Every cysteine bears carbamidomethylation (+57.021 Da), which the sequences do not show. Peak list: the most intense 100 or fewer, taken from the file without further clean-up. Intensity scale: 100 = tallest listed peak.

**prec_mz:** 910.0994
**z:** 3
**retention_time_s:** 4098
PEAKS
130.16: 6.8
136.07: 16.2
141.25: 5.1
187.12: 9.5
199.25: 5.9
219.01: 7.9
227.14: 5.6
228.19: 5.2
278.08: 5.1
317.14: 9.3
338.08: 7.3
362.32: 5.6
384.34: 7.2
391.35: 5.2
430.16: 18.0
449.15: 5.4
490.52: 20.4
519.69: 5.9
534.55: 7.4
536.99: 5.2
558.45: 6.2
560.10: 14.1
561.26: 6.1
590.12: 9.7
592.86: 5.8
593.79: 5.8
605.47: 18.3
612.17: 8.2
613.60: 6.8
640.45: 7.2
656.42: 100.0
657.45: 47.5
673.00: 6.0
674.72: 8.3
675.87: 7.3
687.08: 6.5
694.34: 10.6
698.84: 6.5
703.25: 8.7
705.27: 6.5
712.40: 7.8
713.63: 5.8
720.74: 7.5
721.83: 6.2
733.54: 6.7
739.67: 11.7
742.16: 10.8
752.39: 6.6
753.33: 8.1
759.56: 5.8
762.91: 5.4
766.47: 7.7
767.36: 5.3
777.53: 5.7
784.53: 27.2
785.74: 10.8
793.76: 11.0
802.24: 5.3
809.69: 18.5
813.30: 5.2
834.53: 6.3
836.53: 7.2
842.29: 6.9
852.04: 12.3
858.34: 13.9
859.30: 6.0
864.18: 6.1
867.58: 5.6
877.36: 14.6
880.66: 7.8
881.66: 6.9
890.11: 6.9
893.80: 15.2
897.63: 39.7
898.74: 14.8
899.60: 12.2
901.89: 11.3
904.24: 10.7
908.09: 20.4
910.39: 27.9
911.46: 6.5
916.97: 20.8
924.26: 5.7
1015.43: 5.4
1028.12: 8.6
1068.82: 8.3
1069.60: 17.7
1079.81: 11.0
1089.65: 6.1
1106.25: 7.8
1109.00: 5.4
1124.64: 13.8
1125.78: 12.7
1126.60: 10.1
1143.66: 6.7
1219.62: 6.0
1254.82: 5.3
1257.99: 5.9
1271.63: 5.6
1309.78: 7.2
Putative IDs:
  DVPEGHICCGSAGTYNILQPEIAAR 90%
Mods: only the fixed ones; Elemental formula: C115H182N34O39S2; Precursor mass error: +0.7 ppm; Intensity explained: 30%; Bond coverage: 6 of 24; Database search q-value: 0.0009; Stretches of unproven order: D1-Y15, N16-I17, P20-E21, A23-R25
Peaks accounted for: y(3)+ 317.14, y(4)+ 430.16, y(6)+ 656.42, y(7)+ 784.53, y(8)+ 897.63, y(10)+ 1124.64, y(7)-H2O+ 766.47, b(19)-H2O++ 1028.12, a(2)+ 187.12, prec-H2O+++ 904.24, Y immonium 136.07, y(6)+ M+1 657.45, y(8)+ M+1 898.74

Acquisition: Sample origin: Methylorubrum extorquens PA1. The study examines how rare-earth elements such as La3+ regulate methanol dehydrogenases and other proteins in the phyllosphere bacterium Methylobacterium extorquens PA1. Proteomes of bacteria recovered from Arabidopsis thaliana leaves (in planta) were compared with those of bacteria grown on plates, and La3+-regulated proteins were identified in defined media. The sample: strain: PA1; material: bacterial cells; setting: in planta (Arabidopsis thaliana phyllosphere). Protein cleavage by trypsin. MS2 spectra: HCD, acquired on Orbitrap Fusion. MS2 resolution: low (0.5 m/z tolerance).